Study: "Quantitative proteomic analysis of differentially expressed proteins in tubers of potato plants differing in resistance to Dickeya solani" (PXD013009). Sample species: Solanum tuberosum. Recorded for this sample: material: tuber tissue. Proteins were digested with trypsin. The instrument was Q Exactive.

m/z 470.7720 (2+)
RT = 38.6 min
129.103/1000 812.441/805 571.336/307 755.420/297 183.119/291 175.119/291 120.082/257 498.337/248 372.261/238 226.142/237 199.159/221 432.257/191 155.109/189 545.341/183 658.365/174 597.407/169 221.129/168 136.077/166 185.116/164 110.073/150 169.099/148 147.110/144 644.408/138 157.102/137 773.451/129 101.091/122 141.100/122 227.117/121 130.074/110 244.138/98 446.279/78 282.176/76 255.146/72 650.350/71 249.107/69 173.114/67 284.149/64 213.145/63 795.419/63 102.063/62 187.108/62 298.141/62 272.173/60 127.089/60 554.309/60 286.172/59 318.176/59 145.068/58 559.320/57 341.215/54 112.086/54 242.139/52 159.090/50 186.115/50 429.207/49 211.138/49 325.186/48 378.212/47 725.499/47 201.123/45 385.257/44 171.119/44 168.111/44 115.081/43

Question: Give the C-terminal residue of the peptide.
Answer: Arginine, written R.

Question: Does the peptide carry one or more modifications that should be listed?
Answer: No modification to report.

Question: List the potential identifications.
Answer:
- KGPSPWLR	0.99

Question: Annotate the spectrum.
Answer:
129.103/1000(unassigned) 812.441/805(y7) 571.336/307(y4) 755.420/297(y6) 183.119/291(unassigned) 175.119/291(y1) 120.082/257(unassigned) 498.337/248(unassigned) 372.261/238(unassigned) 226.142/237(unassigned) 199.159/221(unassigned) 432.257/191(unassigned) 155.109/189(unassigned) 545.341/183(unassigned) 658.365/174(y5) 597.407/169(unassigned) 221.129/168(unassigned) 136.077/166(unassigned) 185.116/164(unassigned) 110.073/150(unassigned) 169.099/148(b2-NH3) 147.110/144(unassigned) 644.408/138(unassigned) 157.102/137(unassigned) 773.451/129(unassigned) 101.091/122(unassigned) 141.100/122(unassigned) 227.117/121(unassigned) 130.074/110(unassigned) 244.138/98(unassigned) 446.279/78(unassigned) 282.176/76(unassigned) 255.146/72(unassigned) 650.350/71(unassigned) 249.107/69(unassigned) 173.114/67(unassigned) 284.149/64(unassigned) 213.145/63(unassigned) 795.419/63(y7-NH3) 102.063/62(unassigned) 187.108/62(unassigned) 298.141/62(unassigned) 272.173/60(unassigned) 127.089/60(unassigned) 554.309/60(y4-NH3) 286.172/59(y4²⁺) 318.176/59(unassigned) 145.068/58(unassigned) 559.320/57(unassigned) 341.215/54(unassigned) 112.086/54(R-NH3 immonium) 242.139/52(unassigned) 159.090/50(W immonium) 186.115/50(unassigned) 429.207/49(unassigned) 211.138/49(unassigned) 325.186/48(unassigned) 378.212/47(y6²⁺) 725.499/47(unassigned) 201.123/45(unassigned) 385.257/44(unassigned) 171.119/44(unassigned) 168.111/44(b2-H2O) 115.081/43(unassigned)

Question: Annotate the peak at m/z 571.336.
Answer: The ion at m/z 571.336 is y4, corresponding to the last 4 residues (PWLR), charge 1+.

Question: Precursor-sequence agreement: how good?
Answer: The error is +0.4 ppm, given a calculated m/z of 470.7718.